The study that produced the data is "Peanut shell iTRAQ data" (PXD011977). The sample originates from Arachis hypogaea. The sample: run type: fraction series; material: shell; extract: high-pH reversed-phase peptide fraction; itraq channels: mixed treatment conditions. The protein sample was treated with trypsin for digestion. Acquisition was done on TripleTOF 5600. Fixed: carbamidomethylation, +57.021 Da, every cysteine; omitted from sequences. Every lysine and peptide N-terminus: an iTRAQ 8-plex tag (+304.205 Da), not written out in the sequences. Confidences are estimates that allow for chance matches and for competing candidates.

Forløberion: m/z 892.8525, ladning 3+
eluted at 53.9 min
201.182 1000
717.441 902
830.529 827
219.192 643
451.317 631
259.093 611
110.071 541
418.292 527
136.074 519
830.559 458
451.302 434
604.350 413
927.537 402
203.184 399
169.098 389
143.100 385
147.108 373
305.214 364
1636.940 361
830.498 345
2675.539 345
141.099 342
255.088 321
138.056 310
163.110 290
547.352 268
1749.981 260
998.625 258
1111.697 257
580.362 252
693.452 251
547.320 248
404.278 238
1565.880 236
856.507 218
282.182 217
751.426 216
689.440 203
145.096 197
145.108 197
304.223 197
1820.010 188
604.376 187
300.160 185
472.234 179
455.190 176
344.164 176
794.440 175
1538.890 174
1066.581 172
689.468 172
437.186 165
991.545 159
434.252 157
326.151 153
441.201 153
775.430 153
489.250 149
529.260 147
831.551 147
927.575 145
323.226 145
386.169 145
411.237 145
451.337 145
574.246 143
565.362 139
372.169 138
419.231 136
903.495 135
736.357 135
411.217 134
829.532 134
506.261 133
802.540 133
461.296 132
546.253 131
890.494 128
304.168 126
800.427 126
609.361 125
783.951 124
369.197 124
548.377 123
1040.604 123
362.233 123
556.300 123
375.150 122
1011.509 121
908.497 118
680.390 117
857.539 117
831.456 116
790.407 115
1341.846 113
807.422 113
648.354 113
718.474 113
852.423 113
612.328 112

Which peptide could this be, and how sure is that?
LEGIIPALETSHALAYLEK
Confidence: confident, 99%

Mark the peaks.
b4 717.44; b5 830.53; y1 451.32; imm(H) 110.07; b1 418.29; imm(Y) 136.07; b3 604.35; y5 927.54; tag ion 305.21; b13 1636.94; b14 1749.98; b7 998.63; b8 1111.70; y2 580.36; y3 693.45; b12 1565.88; y4 856.51; internal IPA 282.18; internal ETSH 455.19; b6 927.58; internal ALAY 419.23; y12-NH3^2 831.46

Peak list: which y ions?
y1, y2, y3, y4 and y5.